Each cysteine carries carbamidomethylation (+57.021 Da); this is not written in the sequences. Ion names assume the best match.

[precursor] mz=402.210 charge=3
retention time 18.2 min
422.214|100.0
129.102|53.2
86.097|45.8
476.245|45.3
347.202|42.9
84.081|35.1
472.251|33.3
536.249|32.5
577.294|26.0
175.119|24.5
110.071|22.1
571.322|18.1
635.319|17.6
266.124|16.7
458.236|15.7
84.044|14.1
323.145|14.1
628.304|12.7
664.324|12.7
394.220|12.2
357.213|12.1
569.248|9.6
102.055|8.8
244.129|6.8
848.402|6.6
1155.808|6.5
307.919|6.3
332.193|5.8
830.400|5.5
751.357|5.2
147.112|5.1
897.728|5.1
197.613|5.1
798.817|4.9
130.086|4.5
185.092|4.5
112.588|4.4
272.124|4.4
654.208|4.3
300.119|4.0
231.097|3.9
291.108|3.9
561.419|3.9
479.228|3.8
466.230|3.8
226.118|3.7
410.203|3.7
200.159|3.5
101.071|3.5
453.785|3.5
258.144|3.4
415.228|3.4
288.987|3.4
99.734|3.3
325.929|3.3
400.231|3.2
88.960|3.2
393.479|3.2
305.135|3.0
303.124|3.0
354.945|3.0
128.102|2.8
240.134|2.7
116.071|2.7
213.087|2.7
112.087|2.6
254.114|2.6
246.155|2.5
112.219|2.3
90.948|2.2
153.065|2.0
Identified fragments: 175.119 -> y1 +R; 246.155 -> y2 +A; 347.202 -> y3 +T; 476.245 -> y4 +E; 577.294 -> y5 +T; 664.324 -> y6 +S; 751.357 -> y7 +S; 848.402 -> y8 +P; 357.213 -> b3 +IKD; 458.236 -> y4-H2O; 830.400 -> y8-H2O; 254.114 -> internal PSS-H2O; 272.124 -> internal PSS; 300.119 -> internal DPS; 84.044 -> imm E-H2O; 84.081 -> imm K-NH3; 86.097 -> imm L/I; 102.055 -> imm E; 112.087 -> imm R-NH3
Sequence: IKDPSSTETAR [0.99]
Mods: none | Molecular formula: C49H85N15O20 | Monoisotopic mass: 1203.6095 Da | Intensity explained: 39% | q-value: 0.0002 | Species: Schistosoma mansoni | Neutral mass: 1203.608 Da | Residues whose order the peaks leave open: I1-D3

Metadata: This one is from Schistosoma mansoni. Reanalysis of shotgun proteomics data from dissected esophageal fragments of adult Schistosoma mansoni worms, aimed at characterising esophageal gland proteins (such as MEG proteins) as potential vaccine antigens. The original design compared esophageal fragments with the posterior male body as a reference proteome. Recorded for this sample: material: esophageal fragment of adult worm; time: adult, 45 days after mouse infection. Digestion was done with trypsin. Measured on Q Exactive HF.